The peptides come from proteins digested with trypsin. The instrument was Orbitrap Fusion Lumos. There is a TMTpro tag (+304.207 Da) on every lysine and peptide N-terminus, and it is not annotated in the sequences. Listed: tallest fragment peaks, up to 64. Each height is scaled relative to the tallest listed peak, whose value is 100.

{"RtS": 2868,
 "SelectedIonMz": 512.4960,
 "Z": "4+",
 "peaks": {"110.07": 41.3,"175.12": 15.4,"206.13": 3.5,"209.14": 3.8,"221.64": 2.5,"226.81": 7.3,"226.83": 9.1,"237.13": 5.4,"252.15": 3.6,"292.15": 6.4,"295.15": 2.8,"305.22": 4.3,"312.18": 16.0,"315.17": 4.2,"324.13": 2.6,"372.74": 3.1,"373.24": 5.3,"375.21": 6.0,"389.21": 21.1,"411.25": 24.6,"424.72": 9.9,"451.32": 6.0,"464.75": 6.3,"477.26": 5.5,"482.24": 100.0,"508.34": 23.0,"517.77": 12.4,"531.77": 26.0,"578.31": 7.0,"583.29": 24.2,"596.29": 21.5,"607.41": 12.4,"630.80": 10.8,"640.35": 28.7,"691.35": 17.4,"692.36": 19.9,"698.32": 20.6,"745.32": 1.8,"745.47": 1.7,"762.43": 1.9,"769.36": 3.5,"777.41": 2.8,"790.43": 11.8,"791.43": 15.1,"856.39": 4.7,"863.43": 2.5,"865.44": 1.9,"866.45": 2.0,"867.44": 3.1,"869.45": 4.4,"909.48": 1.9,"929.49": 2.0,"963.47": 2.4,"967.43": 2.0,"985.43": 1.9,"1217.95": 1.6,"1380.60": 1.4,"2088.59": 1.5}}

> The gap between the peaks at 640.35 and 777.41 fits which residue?
Taking the difference yields 137.06, in agreement with histidine (H), residue mass 137.06.

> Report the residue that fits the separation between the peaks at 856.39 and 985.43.
A difference of 129.04 is observed; it matches glutamate (E), residue mass 129.04.

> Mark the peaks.
175.12 [y1]; 312.18 [y2]; 411.25 [y3]; 206.13 [y3^2]; 583.29 [y5]; 292.15 [y5^2]; 698.32 [y6]; 769.36 [y7]; 856.39 [y8]; 985.43 [y9]; 640.35 [b3]; 777.41 [b4]; 389.21 [b4^2]; 424.72 [b5^2]; 963.47 [b6]; 482.24 [b6^2]; 531.77 [b7^2]; 596.29 [b8^2]; 295.15 [y2-NH3]; 967.43 [y9-H2O]; 630.80 [b9-H2O^2]; 209.14 [int(VH-CO)]; 237.13 [int(VH)]; 324.13 [int(HAD)]; 110.07 [H immonium]; 305.22 [cleaved tag]

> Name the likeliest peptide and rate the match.
FGMHADVESADGDVHR
Match probability: 99%